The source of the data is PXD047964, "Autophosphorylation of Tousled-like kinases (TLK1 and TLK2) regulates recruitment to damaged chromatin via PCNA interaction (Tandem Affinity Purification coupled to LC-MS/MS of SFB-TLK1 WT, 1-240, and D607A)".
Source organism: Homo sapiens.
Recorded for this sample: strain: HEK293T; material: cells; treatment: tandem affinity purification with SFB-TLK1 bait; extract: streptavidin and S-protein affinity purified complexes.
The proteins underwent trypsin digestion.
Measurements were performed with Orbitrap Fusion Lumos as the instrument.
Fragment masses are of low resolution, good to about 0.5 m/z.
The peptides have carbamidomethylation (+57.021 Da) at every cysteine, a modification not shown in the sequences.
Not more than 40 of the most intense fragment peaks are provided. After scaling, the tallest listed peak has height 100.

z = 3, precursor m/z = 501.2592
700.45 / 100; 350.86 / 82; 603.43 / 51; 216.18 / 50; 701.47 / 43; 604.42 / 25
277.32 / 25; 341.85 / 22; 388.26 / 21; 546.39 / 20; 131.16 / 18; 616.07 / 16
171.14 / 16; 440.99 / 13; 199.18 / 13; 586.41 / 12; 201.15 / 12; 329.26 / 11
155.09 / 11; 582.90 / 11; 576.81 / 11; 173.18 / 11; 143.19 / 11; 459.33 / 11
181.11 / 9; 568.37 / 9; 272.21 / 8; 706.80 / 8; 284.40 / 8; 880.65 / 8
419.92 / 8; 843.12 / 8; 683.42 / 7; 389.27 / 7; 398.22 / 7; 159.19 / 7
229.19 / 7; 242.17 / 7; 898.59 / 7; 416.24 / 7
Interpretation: SQLSTSPTPGSAAAAR
Certainty: 0.99
Could also be: nothing close
Monoisotopic mass: 1500.7532 Da
Error: +1.7 ppm
Share of listed intensity explained: 61%
Organism: Homo sapiens
Measured neutral mass: 1500.756 Da
Fragment ions:
700.45 / 100 y8; 350.86 / 82 y8++; 603.43 / 51 y7; 216.18 / 50 b2; 701.47 / 43 none; 604.42 / 25 none
277.32 / 25 none; 341.85 / 22 y8-H2O++; 388.26 / 21 y4; 546.39 / 20 y6; 131.16 / 18 none; 616.07 / 16 none
171.14 / 16 none; 440.99 / 13 y10-H2O++; 199.18 / 13 b2-NH3; 586.41 / 12 y7-NH3 or b6-H2O; 201.15 / 12 none; 329.26 / 11 b3
155.09 / 11 none; 582.90 / 11 none; 576.81 / 11 none; 173.18 / 11 none; 143.19 / 11 none; 459.33 / 11 y5
181.11 / 9 none; 568.37 / 9 none; 272.21 / 8 none; 706.80 / 8 none; 284.40 / 8 none; 880.65 / 8 none
419.92 / 8 none; 843.12 / 8 none; 683.42 / 7 none; 389.27 / 7 y4 isotope; 398.22 / 7 b4-H2O; 159.19 / 7 y3++
229.19 / 7 y2-NH3; 242.17 / 7 none; 898.59 / 7 y10; 416.24 / 7 b4